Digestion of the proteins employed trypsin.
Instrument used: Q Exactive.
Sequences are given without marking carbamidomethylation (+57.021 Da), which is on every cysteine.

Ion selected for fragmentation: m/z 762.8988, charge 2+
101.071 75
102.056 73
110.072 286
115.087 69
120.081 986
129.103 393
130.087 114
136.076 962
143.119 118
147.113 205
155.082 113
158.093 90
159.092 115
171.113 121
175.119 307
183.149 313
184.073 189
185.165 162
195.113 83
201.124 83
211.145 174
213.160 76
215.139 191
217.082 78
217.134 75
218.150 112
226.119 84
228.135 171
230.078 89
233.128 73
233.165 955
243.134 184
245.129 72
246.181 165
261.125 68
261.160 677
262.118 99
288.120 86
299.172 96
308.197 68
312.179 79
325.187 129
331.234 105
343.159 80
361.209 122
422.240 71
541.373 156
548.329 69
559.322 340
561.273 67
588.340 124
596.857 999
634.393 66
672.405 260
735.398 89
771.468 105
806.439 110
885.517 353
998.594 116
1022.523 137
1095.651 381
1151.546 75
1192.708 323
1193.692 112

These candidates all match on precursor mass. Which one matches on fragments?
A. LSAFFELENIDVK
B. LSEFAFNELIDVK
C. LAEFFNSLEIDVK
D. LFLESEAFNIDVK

D
Tally of matched b and y ions: 5 for A, 4 for B, 3 for C and 9 for D.

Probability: 0.99
Assignments: y1 147.113 | y2 246.181 | y3 361.209 | y5 588.340 | y6 735.398 | y7 806.439 | y9 1022.523 | y10 1151.546 | b2 261.160 | y1-H2O 129.103 | y1-NH3 130.087 | a2 233.165 | internal SEA 288.120 | internal NID 343.159 | imm. E 102.056 | imm. F 120.081